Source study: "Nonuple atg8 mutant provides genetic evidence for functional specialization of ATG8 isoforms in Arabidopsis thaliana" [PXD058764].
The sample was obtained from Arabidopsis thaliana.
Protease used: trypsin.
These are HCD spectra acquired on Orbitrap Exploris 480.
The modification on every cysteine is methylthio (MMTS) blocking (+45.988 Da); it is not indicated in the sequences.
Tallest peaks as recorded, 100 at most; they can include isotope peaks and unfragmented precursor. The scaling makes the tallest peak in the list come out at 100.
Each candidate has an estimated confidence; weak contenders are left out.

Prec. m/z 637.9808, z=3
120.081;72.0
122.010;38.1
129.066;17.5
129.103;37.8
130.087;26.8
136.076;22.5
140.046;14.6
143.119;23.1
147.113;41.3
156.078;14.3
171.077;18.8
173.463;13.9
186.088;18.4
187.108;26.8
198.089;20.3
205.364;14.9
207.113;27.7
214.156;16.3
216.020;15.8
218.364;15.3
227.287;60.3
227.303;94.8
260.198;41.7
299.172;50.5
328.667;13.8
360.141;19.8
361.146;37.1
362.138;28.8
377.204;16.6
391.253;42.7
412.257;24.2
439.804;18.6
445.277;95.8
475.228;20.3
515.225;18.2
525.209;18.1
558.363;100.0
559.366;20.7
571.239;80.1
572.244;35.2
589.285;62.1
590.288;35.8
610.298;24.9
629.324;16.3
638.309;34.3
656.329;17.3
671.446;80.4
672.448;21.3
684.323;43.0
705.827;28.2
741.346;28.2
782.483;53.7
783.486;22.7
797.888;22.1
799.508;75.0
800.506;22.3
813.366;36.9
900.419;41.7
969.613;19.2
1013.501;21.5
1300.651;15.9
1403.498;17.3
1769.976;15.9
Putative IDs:
- STQSFENCGIQLLGQIK	0.90
Chemical formula: C81H134N22O27S2
Theoretical neutral mass: 1910.9230 Da
Mass error: -1.3 ppm
Share of listed intensity explained: 39%
Backbone bonds with an ion: 7 of 16
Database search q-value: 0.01
Measured neutral mass: 1910.921 Da
Order not shown by the fragments: S1-C8, G9-I10, G14-Q15
Explained peaks:
imm F: 120.081
y1-H2O+: 129.103
y1-NH3+: 130.087
y1+: 147.113
b2-H2O+: 171.077
y2+: 260.198
internal GIQ: 299.172
internal GIQL: 412.257
y4+: 445.277
y5+: 558.363
y5+ isotope: 559.366
y6+: 671.446
y6+ isotope: 672.448
y7-NH3+: 782.483
y7-NH3+ isotope: 783.486
y7+: 799.508
y7+ isotope: 800.506
y9+: 969.613